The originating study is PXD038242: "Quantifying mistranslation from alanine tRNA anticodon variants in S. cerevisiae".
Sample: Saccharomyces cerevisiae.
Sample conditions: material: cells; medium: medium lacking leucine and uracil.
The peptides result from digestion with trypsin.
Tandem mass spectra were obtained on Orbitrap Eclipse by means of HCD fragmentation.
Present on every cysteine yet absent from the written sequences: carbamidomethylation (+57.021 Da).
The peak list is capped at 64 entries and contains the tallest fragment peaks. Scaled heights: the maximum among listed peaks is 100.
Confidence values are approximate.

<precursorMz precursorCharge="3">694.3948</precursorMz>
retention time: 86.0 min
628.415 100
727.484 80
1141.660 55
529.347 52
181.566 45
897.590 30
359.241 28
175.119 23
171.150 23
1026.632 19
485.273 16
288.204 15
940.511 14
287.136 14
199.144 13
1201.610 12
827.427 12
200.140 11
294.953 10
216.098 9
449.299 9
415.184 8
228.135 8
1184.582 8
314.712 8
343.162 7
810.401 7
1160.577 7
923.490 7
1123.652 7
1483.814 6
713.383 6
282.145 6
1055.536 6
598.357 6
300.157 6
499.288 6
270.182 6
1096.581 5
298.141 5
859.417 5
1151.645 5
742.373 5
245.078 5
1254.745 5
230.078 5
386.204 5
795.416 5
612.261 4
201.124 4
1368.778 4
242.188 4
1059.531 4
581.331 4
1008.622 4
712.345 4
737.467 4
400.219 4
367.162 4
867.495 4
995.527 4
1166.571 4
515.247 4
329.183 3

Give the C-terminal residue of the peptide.
Arginine, i.e. R.

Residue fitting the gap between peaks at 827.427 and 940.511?
The difference is 113.084, which corresponds to leucine or isoleucine (L/I), residue mass 113.084.

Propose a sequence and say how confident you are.
VVTNALDNIDEK(ac)VVK(ac)AIR - 0.90

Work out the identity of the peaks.
y1 175.119; y2 288.204; y3 359.241; y4 529.347; y5 628.415; y5++ 314.712; y6 727.484; y7 897.590; y7++ 449.299; y8 1026.632; y9 1141.660; y10 1254.745; y11 1368.778; y12 1483.814; b2 199.144; b5 485.273; b6 598.357; b7 713.383; b8 827.427; b9 940.511; b10 1055.536; b11 1184.582; y8-H2O 1008.622; y9-H2O 1123.652; b6-NH3 581.331; b8-NH3 810.401; b9-NH3 923.490; b11-H2O 1166.571; a2 171.150; internal NI-CO 200.140; internal VT 201.124; internal TN 216.098; internal NI 228.135; internal DN 230.078; internal K(ac)V-CO 242.188; internal DE 245.078; internal K(ac)V 270.182; internal EK(ac)-H2O 282.145; internal TNA 287.136; internal EK(ac) 300.157; internal LDN 343.162; internal VTNA 386.204; internal TNAL 400.219; internal DEK(ac) 415.184